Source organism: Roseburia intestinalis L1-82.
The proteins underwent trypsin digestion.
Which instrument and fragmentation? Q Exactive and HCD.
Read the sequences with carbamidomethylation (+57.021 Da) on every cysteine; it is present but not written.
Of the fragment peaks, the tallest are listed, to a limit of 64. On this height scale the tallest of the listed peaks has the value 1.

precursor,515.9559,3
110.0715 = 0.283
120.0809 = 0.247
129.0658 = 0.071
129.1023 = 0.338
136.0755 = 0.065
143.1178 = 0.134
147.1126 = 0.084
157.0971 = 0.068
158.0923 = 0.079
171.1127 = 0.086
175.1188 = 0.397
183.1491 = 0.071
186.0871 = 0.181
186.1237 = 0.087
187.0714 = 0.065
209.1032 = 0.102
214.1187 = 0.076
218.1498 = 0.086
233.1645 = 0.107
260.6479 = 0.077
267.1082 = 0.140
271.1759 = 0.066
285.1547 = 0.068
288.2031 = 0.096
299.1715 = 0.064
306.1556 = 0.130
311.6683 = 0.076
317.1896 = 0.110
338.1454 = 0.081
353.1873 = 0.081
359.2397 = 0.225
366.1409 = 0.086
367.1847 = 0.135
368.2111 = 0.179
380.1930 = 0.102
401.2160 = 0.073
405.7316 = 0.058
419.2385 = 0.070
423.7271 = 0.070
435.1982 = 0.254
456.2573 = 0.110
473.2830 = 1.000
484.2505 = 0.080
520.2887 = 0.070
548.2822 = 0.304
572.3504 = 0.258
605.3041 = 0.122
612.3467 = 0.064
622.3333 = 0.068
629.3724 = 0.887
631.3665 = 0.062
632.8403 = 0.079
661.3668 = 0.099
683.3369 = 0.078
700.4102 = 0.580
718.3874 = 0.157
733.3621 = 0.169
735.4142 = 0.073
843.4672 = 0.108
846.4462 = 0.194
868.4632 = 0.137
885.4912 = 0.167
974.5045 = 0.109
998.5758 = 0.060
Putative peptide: LPAHEIGQAGVNALR (very strong, 99%)
PTMs: none
Calculated mass: 1544.8423 Da
Share of listed intensity explained: 78%
Backbone bonds with an ion: 12 of 14
Stretches of unproven order: L1-A3
Assigned peaks: 473.2830 y4, 629.3724 y6, 700.4102 y7, 175.1188 y1, 129.1023 int(GV-CO), 548.2822 b5, 110.0715 Imm-H, 572.3504 y5, 435.1982 int(PAHE), 359.2397 y3, 846.4462 b8, 186.0871 int(GQ), 885.4912 y9, 718.3874 b7, 267.1082 int(HE), 868.4632 y9-NH3, 143.1178 int(IG-CO), 306.1556 int(PAH), 605.3041 int(PAHEIG), 456.2573 y4-NH3, 974.5045 b10, 380.1930 int(HEI), 209.1032 int(AH), 661.3668 b6, 288.2031 y2, 186.1237 int(VN-CO), 171.1127 int(IG), 338.1454 int(AHE), 158.0923 y1-NH3, 632.8403 y12 2+, 214.1187 int(VN), 183.1491 a2, 129.0658 int(AG), 419.2385 b4, 423.7271 b8 2+, 520.2887 a5, 157.0971 int(GV), 285.1547 int(VNA), 271.1759 y2-NH3, 299.1715 int(IGQ), 612.3467 y6-NH3, 998.5758 y10